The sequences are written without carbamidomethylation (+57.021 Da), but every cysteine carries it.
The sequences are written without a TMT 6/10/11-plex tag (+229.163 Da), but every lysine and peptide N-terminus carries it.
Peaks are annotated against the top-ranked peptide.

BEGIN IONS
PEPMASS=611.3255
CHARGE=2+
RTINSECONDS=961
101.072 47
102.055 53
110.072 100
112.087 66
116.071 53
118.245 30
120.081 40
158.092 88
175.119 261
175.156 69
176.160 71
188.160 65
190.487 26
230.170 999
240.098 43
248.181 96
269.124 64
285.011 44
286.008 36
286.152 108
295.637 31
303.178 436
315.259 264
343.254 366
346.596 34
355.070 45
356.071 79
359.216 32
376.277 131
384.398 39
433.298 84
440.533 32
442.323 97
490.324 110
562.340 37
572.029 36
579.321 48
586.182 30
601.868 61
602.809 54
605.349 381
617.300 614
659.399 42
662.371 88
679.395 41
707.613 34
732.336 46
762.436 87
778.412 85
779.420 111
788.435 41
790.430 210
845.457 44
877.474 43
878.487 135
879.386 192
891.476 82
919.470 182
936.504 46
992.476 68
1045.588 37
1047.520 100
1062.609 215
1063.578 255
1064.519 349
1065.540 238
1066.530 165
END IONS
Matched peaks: immonium Q = 101.072, immonium E = 102.055, immonium R-NH3 = 112.087, immonium F = 120.081, y1-NH3 = 158.092, y1 = 175.119, intact tag = 230.170, y2-NH3 = 286.152, y2 = 303.178, a1 = 315.259, b1 = 343.254, b2 = 490.324, p-NH3 2+ = 602.809, b3 = 605.349, y5 = 617.300, b4 = 662.371, a5 = 762.436, b5 = 790.430, a6 = 891.476, b6 = 919.470, b7 = 1047.520
Proposed sequence: IFN(deam)GQEQR, 99%
PTMs: deamidation on N3
Formula: C50[13C]4H85N14[15N]O17
Monoisotopic mass: 1220.6352 Da
Precursor mass error: +1.0 ppm
Intensity explained: 56%
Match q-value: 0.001
Protein's organism: Gallus gallus
Order not shown by the fragments: none

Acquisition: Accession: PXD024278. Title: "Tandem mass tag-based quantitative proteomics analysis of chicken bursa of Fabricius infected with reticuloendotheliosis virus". Origin (species): Gallus gallus. Experimental condition: strain: specific-pathogen-free chicken; material: bursa of Fabricius; fraction: 5. The digesting enzyme was trypsin. Peptides were fragmented with HCD and the spectra were recorded on Q Exactive Plus.